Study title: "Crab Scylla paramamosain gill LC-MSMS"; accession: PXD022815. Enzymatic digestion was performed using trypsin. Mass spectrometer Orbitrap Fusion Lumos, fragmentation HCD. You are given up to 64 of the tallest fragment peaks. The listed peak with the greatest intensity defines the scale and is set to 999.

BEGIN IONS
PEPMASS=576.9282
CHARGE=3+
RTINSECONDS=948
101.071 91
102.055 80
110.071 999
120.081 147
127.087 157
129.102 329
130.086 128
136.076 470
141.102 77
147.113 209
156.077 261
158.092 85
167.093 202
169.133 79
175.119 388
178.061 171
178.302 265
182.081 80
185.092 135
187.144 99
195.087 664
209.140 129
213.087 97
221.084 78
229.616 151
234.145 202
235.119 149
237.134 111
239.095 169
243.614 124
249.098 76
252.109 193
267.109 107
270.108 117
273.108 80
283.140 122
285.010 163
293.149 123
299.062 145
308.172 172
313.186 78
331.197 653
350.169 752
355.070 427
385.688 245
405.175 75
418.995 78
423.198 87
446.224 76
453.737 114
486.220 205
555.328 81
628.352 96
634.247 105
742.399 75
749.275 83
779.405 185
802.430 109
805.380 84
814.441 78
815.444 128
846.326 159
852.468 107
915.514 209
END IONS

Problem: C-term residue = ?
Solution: Residue: histidine (H).

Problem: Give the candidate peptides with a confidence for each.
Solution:
#1 HNPHVNALPDGYEEH (confidence 0.99)

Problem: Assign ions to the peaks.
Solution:
  102.055 imm E
  110.071 imm H
  136.076 imm Y
  156.077 y1
  243.614 b4^2+
  252.109 b2
  267.109 y2-H2O
  270.108 int PDG
  293.149 b5^2+
  350.169 b6^2+
  385.688 b7^2+
  486.220 b4
  634.247 y5
  749.275 y6
  846.326 y7

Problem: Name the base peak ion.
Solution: m/z 110.071: imm H, the immonium ion of histidine.